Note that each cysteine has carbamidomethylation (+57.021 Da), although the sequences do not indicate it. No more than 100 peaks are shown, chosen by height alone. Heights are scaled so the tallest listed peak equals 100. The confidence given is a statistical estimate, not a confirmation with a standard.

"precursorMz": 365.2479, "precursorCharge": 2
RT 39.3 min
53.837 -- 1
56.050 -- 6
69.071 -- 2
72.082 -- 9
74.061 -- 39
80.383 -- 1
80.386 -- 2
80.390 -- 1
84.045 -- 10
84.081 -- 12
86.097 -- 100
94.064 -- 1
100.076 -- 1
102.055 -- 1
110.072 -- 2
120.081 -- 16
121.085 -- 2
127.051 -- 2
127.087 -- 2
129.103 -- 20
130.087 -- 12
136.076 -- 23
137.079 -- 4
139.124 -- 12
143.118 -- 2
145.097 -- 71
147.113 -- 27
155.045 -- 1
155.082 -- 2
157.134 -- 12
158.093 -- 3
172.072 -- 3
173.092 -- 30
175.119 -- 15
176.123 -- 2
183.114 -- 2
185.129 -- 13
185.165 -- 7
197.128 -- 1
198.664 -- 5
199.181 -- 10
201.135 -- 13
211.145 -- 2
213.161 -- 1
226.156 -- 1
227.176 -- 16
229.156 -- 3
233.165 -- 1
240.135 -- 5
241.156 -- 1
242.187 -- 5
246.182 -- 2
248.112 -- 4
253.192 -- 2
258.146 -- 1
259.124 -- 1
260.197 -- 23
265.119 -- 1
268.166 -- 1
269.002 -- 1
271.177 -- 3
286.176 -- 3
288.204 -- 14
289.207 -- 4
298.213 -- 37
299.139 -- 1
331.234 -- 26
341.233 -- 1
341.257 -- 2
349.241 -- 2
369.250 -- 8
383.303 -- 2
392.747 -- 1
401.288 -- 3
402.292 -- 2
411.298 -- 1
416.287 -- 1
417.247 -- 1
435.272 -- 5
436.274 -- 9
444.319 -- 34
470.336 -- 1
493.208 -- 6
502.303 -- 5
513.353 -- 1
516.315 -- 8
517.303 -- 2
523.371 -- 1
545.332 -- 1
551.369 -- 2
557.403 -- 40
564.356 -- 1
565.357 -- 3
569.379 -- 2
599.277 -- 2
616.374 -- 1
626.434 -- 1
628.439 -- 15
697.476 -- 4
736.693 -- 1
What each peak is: 147.113 -> y1 +K, 260.197 -> y2 +L, 331.234 -> y3 +A, 444.319 -> y4 +L, 557.403 -> y5 +I, 628.439 -> y6 +A, 173.092 -> b2 +TA, 286.176 -> b3 +I, 129.103 -> y1-H2O, 130.087 -> y1-NH3, 242.187 -> y2-H2O, 155.082 -> b2-H2O, 268.166 -> b3-H2O, 74.061 -> a1, 145.097 -> a2, 157.134 -> internal AI-CO, 185.129 -> internal AI, 199.181 -> internal IL-CO, 227.176 -> internal IL, 298.213 -> internal AIL, 369.250 -> internal AILA, 411.298 -> internal ILAL, 84.081 -> immonium K-NH3, 86.097 -> immonium L/I
Top candidate: TAILALK - 99%
Chemical formula: C34H64N8O9
Explained intensity: 67%
Bonds covered: 6 of 6
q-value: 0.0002
From protein: Putative sodium/glutamine symporter GlnT (glnT, A0A0B7GUF9)
Position in protein: 434-440
Measured neutral mass: 728.481 Da
Residues the ladder does not order: none

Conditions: The sample: organism: Treponema phagedenis; material: cell pellet. Protein cleavage by trypsin. Which instrument? Q Exactive.